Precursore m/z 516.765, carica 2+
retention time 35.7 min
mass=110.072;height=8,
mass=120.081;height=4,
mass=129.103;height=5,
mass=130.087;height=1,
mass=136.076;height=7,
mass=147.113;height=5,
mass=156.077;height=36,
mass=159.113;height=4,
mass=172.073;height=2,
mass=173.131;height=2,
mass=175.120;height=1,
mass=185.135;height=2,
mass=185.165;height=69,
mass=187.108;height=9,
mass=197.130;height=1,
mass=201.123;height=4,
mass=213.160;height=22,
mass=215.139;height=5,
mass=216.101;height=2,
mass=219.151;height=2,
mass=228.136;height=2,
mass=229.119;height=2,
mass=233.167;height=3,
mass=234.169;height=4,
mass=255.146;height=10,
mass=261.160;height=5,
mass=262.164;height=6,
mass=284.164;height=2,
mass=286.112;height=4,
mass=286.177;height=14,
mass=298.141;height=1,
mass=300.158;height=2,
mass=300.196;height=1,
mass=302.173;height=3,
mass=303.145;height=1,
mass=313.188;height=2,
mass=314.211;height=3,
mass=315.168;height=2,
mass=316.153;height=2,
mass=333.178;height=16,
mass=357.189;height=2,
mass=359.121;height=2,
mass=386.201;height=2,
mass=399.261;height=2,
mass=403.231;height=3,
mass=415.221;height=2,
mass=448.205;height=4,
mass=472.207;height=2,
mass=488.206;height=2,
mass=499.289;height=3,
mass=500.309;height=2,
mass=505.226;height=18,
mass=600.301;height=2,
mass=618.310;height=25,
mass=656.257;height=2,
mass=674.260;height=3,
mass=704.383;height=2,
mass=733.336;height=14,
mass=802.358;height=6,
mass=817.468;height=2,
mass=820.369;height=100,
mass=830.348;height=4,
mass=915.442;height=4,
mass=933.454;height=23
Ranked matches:
  VLSDLGDGEK 0.99
Calculated monoisotopic mass: 1031.5135 Da
Matched intensity: 65%
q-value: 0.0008
Organism: Danio rerio
Observed mass: 1031.515 Da
Order taken from the database: G8-E9
Ions assigned:
y1-H2O 129.10
y1-NH3 130.09
y1 147.11
a2 185.17
LS internal 201.12
b2 213.16
DL internal 229.12
y3-H2O 315.17
y3-NH3 316.15
y3 333.18
GDGE internal 359.12
b4 415.22
y4 448.21
y5 505.23
y6-H2O 600.30
y6 618.31
y7 733.34
y8-H2O 802.36
y8 820.37
y9-H2O 915.44
y9 933.45

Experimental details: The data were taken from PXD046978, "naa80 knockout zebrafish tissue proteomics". Taxonomy: Danio rerio. enzyme=trypsin. Spectra were acquired by HCD fragmentation; the instrument was Orbitrap Exploris 480.